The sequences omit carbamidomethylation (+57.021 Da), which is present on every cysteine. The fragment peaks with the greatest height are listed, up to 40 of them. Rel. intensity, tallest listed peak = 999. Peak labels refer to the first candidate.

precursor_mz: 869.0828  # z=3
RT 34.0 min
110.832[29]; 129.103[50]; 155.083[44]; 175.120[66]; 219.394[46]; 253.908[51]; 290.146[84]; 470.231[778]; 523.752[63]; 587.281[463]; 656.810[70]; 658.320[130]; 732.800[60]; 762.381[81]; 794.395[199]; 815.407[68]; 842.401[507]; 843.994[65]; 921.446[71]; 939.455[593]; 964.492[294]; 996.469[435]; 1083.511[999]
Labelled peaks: y1 at 175.12, y2 at 290.15, y5 at 587.28, y6 at 658.32, y8 at 842.40, y9 at 939.46, y9^2+ at 470.23, y10 at 996.47, y11 at 1083.51, b7 at 794.40, b9 at 964.49, y9-H2O at 921.45, internal GP at 155.08
Assignment: KNVM(+15.99)SAFGLTDDQVSGPPSAPAEDR
Conf.: good, 90%
Modified residues: oxidation on M4
Chemical formula: C109H173N31O41S
Theoretical neutral mass: 2604.2126 Da
Source protein: Protein TFG (TFG, Q92734)
Taxon: Homo sapiens
Precursor neutral mass: 2604.227 Da

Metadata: In terms of species, the sample is from Homo sapiens. Fragmentation = HCD.